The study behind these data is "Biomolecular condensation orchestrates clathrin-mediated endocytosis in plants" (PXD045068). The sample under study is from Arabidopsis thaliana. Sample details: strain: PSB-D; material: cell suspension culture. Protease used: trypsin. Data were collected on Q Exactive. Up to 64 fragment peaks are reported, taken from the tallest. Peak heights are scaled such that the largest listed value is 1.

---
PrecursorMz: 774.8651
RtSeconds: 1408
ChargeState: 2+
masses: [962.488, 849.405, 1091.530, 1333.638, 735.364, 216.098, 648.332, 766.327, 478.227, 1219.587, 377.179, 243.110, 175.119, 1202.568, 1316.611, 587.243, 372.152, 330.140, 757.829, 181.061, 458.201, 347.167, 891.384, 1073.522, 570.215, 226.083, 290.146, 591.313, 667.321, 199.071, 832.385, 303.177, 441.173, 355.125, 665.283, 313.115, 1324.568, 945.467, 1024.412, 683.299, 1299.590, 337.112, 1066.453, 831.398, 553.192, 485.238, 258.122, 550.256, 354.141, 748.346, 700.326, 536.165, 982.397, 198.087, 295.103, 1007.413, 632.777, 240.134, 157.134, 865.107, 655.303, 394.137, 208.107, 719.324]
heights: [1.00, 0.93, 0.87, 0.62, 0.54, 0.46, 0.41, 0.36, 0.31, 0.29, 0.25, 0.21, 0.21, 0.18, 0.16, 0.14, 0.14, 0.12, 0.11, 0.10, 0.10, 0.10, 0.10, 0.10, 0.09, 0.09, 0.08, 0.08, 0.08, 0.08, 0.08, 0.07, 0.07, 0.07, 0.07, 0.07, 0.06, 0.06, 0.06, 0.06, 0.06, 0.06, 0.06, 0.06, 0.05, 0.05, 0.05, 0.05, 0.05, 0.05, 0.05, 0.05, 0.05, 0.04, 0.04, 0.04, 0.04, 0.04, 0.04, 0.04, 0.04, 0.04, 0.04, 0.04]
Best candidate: SQNQELNSGLTSDR - 0.99
PTMs: none
Elemental formula: C60H101N21O27
Monoisotopic mass: 1547.7176 Da
Error: -1.2 ppm
Share of listed intensity explained: 80%
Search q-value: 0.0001
Precursor neutral mass: 1547.716 Da
Residues whose order the peaks leave open: S1-Q2
Marked peaks:
175.119: y1
290.146: y2
377.179: y3
478.227: y4
591.313: y5
648.332: y6
735.364: y7
849.405: y8
962.488: y9
1091.530: y10
1219.587: y11
1333.638: y12
667.321: y12 2+
216.098: b2
330.140: b3
458.201: b4
587.243: b5
700.326: b6
831.398: y8-H2O
832.385: y8-NH3
945.467: y9-NH3
1073.522: y10-H2O
1202.568: y11-NH3
1316.611: y12-NH3
198.087: b2-H2O
199.071: b2-NH3
313.115: b3-NH3
441.173: b4-NH3
570.215: b5-NH3
683.299: b6-NH3
243.110: int. QN
354.141: int. NQE-H2O
372.152: int. NQE
485.238: int. NQEL